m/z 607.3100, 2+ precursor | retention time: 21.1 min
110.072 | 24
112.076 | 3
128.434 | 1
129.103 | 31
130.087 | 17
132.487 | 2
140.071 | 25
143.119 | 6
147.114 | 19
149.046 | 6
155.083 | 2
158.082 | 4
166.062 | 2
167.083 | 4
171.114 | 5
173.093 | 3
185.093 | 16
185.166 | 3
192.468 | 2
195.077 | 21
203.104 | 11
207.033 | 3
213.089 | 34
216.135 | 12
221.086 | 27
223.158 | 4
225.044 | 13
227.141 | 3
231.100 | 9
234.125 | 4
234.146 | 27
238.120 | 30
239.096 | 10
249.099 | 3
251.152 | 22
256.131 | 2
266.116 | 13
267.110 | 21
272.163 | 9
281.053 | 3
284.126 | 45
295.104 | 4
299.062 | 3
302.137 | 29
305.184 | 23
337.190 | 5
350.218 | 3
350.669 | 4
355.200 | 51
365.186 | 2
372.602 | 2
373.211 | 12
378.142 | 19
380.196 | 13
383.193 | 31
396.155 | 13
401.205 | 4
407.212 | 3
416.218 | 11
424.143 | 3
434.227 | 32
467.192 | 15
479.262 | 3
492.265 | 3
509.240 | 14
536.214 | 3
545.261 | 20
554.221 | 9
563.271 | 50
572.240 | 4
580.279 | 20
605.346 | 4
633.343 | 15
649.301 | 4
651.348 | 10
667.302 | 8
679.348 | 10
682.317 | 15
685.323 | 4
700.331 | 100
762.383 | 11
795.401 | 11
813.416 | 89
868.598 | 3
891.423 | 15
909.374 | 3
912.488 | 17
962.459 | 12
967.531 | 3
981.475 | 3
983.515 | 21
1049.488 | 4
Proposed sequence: ETAVLHEEASK
Estimated confidence: high, 99%
Alternatives: -
PTMs: none
Formula: C51H84N14O20
Calculated monoisotopic mass: 1212.5986 Da
Precursor mass error: +5.6 ppm
Share of listed intensity explained: 73%
Protein: Coiled-coil domain-containing protein 107 (CCDC107, Q8WV48)
Species: Homo sapiens
Precursor neutral mass: 1212.605 Da
Ions assigned: 110.072 is immonium H; 129.103 is y1-H2O; 130.087 is y1-NH3; 143.119 is internal-AV-CO; 147.114 is y1; 155.083 is internal-TA-H2O; 171.114 is internal-AV; 173.093 is internal-TA; 203.104 is a2; 213.089 is b2-H2O; 216.135 is y2-H2O; 223.158 is internal-LH-CO; 231.100 is b2; 234.146 is y2; 249.099 is internal-HE-H2O; 251.152 is internal-LH; 267.110 is internal-HE; 272.163 is internal-TAV; 284.126 is b3-H2O; 302.137 is b3; 305.184 is y3; 350.669 is y6++; 373.211 is a4; 378.142 is internal-HEE-H2O; 380.196 is internal-LHE; 383.193 is b4-H2O; 396.155 is internal-HEE; 401.205 is b4; 407.212 is y7++; 416.218 is y4-H2O; 434.227 is y4; 467.192 is internal-HEEA; 479.262 is internal-VLHE; 492.265 is y9++; 509.240 is internal-LHEE; 545.261 is y5-H2O; 563.271 is y5; 633.343 is b6-H2O; 651.348 is b6; 682.317 is y6-H2O; 700.331 is y6; 762.383 is b7-H2O; 795.401 is y7-H2O; 813.416 is y7; 891.423 is b8-H2O; 912.488 is y8; 962.459 is b9-H2O; 983.515 is y9; 1049.488 is b10-H2O

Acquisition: Organism: Homo sapiens. The peptide ions were fragmented by HCD.